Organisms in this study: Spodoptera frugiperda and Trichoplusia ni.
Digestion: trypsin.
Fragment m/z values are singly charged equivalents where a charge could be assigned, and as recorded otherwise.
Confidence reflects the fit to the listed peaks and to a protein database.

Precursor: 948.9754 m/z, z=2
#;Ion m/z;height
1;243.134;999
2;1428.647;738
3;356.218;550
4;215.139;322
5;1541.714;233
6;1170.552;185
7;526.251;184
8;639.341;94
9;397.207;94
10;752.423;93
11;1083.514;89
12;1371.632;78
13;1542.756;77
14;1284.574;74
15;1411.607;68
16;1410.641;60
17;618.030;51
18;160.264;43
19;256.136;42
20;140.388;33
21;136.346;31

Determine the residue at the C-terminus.
That is lysine (K).

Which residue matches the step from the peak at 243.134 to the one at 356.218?
Gap of 113.084 observed, consistent with residue mass 113.084 for leucine or isoleucine (L/I).

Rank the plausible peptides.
{"LELLGSNSDSELLESYK": "near certain, 99%"}

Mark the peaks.
397.207 -> y3 +SYK; 526.251 -> y4 +E; 639.341 -> y5 +L; 752.423 -> y6 +L; 1083.514 -> y9 +DSE; 1170.552 -> y10 +S; 1284.574 -> y11 +N; 1371.632 -> y12 +S; 1428.647 -> y13 +G; 1541.714 -> y14 +L; 243.134 -> b2 +LE; 356.218 -> b3 +L; 1410.641 -> y13-H2O; 1411.607 -> y13-NH3; 215.139 -> a2

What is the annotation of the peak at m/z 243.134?
Peak m/z 243.134 -> b2: the first 2 residues (LE), charge 1+.